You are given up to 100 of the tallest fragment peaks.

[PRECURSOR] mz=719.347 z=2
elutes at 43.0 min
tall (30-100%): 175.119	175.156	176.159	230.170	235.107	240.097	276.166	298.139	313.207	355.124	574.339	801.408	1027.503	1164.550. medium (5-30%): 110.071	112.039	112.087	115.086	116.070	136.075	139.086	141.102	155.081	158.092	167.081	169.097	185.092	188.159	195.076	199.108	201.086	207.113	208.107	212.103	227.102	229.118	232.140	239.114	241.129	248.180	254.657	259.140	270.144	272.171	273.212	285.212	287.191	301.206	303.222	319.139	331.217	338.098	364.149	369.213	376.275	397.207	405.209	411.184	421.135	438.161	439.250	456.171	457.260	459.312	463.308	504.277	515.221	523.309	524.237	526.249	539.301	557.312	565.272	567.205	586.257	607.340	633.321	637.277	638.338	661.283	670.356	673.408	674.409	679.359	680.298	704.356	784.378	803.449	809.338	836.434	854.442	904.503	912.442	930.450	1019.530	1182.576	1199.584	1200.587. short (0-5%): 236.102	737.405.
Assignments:
y1 +R: 175.119
y2 +T: 276.166
y3 +E: 405.209
y4 +V: 504.277
y5 +E: 633.321
y6 +A: 704.356
y7 +P: 801.408
y8 +E: 930.450
y9 +P: 1027.503
b1 +(tmt)-T(ph): 411.184
b3 +PE: 637.277
y1-NH3: 158.092
y2-NH3: 259.140
y7-NH3: 784.378
y8-H2O: 912.442
b3-H3PO4: 539.301
b6-H3PO4: 836.434
precursor-H3PO4^2: 670.356
internal-EPA: 298.139
internal-PAEV: 397.207
internal-PEPAE: 524.237
internal-PAEVE: 526.249
imm R-NH3: 112.087
intact tag: 230.170
Candidates, best first:
1. (tmt)-T(ph)PEPAEVETR (confidence 99%)
Bonds covered: 9 of 9 | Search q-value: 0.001 | Organism: Homo sapiens | Observed mass: 1436.679 Da

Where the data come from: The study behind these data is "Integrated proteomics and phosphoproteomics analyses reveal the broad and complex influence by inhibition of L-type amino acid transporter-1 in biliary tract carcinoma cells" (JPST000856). The sample analysed here came from Homo sapiens. Experimental condition: strain: KKU-100; material: biliary tract cancer cells; extract: IMAC phosphopeptide enrichment. Enzymatic digestion was performed using trypsin. Spectrometer: Q Exactive.